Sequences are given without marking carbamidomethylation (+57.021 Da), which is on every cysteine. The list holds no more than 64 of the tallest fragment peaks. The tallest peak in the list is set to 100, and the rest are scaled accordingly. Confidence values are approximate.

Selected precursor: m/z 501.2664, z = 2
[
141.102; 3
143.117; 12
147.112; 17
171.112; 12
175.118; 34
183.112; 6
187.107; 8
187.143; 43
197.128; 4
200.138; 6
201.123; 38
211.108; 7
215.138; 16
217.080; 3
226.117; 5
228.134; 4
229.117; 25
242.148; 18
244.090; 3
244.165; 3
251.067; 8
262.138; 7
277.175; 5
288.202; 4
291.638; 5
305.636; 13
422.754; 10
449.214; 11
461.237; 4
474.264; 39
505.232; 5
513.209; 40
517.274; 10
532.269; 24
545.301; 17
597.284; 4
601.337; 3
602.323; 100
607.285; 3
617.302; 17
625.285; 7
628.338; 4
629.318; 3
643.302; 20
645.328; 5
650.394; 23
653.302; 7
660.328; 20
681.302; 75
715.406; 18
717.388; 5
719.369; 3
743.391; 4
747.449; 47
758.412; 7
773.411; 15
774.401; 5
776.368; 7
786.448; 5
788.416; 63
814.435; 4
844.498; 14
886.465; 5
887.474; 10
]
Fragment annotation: 201.12 a2, 229.12 b2, 532.27 y5, 643.30 y6-NH3, 660.33 y6, 147.11 y1, 773.41 y7, 262.14 y2, 211.11 b2-H2O, 461.24 y4
Proposed sequence: DLLQAAQDK
Estimated confidence: 0.99
Chemical formula: C42H72N12O16; Calculated mass: 1000.5189 Da; Intensity explained: 18%; Bonds covered: 6 of 8; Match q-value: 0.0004; Source protein: Laminin subunit beta-2 (LAMB2, P55268); Location: 1740-1748; Observed mass: 1000.518 Da; Order not fixed by the main ion series: D1-L2, A6-Q7

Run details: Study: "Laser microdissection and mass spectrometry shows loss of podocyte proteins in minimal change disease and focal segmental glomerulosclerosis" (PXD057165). The sample originates from Homo sapiens. Conditions of this sample: material: kidney glomeruli (laser-microdissected, FFPE biopsy); clinical group: control (time zero kidney transplant). Cleavage enzyme: trypsin. The instrument in this experiment was Q Exactive.